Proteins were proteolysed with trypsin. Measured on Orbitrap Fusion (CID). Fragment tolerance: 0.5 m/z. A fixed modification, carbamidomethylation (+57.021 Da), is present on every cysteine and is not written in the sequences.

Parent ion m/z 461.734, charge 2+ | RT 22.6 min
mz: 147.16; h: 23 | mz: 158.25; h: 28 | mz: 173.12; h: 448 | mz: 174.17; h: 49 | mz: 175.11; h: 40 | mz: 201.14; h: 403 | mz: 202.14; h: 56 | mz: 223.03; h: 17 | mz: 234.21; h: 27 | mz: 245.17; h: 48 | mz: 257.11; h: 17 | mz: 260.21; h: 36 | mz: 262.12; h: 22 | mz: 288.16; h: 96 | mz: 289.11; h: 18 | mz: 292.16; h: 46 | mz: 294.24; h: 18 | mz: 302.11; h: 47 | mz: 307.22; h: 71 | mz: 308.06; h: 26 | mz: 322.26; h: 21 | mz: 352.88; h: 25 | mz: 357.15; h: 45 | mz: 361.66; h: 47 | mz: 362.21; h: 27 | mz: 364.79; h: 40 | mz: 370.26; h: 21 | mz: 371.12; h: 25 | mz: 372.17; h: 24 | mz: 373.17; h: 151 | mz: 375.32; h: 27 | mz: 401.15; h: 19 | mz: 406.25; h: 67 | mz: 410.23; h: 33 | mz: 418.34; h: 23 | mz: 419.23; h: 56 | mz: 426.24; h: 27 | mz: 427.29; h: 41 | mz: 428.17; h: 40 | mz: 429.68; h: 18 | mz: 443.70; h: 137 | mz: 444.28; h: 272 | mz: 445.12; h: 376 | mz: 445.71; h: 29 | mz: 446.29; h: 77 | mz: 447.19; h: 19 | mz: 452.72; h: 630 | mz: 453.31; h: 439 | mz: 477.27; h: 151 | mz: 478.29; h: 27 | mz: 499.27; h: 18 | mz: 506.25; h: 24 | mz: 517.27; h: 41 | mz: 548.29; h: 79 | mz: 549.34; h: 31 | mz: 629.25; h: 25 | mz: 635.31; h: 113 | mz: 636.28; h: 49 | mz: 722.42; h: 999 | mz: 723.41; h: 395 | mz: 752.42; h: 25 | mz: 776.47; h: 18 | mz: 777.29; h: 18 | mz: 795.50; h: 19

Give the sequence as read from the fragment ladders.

The precursor is at m/z 461.734, its charge is 2+, and its neutral mass is 921.453 Da.

y series, read from the C-terminus, starting from water plus a proton (19.018):
y1 147.16: +128.14 = K/Q
y2 307.22: +160.06 = C(+57.02)
y3 406.25: +99.03 = V
y4 477.27: +71.02 = A
y5 548.29: +71.02 = A
y6 635.31: +87.02 = S
y7 722.42: +87.11 = S
Taking the last y ion from MH+ leaves 200.04 = a gap that could be A + E, or L/I + S, or T + V

b ions in order from the N-terminus, measured from a proton (1.007):
b2 201.14: +200.13 = a gap that could be A + E, or L/I + S, or T + V
b3 288.16: +87.02 = S
b4 375.32: +87.16 = S
b6 517.27: +141.95 = maybe A + A
The whole peptide (MH+ - H2O) lies 387.18 above the last b ion, matching a gap, left open

So far the sequence reads [200.13 Da]SSAAVC(K/Q), with masses in place of the unread parts.

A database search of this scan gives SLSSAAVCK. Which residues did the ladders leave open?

SL accounts for the 200.13 gap (calc. 200.116).
Peptide mass: 921.459 Da (calculated).

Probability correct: 0.99
Marked peaks: 722.42 -> y7, 452.72 -> p-H2O²⁺, 173.12 -> a2, 201.14 -> b2, 723.41 -> y7 M+1, 477.27 -> y4, 635.31 -> y6, 288.16 -> b3, 548.29 -> y5, 307.22 -> y2, 406.25 -> y3, 636.28 -> y6 M+1, 361.66 -> y7²⁺, 357.15 -> b4-H2O, 517.27 -> b6, 260.21 -> a3, 549.34 -> y5 M+1, 375.32 -> b4, 478.29 -> y4 M+1, 147.16 -> y1, 499.27 -> b6-H2O